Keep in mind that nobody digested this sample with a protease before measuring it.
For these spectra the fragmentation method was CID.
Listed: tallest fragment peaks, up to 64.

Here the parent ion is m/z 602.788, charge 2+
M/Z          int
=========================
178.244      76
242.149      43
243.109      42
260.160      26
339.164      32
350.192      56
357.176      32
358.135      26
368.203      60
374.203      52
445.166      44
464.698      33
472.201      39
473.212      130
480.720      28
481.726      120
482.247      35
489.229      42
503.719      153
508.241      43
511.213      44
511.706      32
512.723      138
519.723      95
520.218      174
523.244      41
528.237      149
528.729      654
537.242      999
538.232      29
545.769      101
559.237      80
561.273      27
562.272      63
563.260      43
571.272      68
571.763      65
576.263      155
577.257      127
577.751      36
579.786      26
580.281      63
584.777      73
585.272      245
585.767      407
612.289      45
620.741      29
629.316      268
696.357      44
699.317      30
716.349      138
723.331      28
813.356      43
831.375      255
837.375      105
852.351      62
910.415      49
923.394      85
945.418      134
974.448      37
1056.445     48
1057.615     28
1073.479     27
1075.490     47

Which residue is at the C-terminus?
It is leucine or isoleucine (L/I).

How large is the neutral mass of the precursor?
(m/z − 1.00728) × 2 = 1203.561 Da.

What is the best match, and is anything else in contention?
NPRNFSDNQL
Posterior probability: 99%

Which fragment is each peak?
242.149 y(2)-H2O
243.109 int(NQ)
260.160 y(2)
350.192 b(3)-H2O
357.176 y(3)-NH3
358.135 int(DNQ)
368.203 b(3)
374.203 y(3)
445.166 int(SDNQ)
464.698 b(8)-NH3²⁺
472.201 y(4)-NH3
473.212 b(8)²⁺
482.247 b(4)
489.229 y(4)
528.237 b(9)-H2O²⁺
528.729 b(9)-NH3²⁺
537.242 b(9)²⁺
545.769 y(9)²⁺
559.237 y(5)-NH3
576.263 y(5)
612.289 b(5)-NH3
629.316 b(5)
699.317 b(6)-NH3
716.349 b(6)
723.331 y(6)
813.356 b(7)-H2O
831.375 b(7)
837.375 y(7)
945.418 b(8)
1056.445 b(9)-NH3
1073.479 b(9)

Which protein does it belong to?
Transgelin-2 (TAGLN2, P37802), residues 158 to 167.

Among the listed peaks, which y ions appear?
y2, y3, y4, y5, y6, y7 and y9.

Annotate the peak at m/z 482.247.
Assignment for m/z 482.247: b(4), i.e. the first 4 residues (NPRN), charge 1+.

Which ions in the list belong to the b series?
b3, b4, b5, b6, b7, b8 and b9.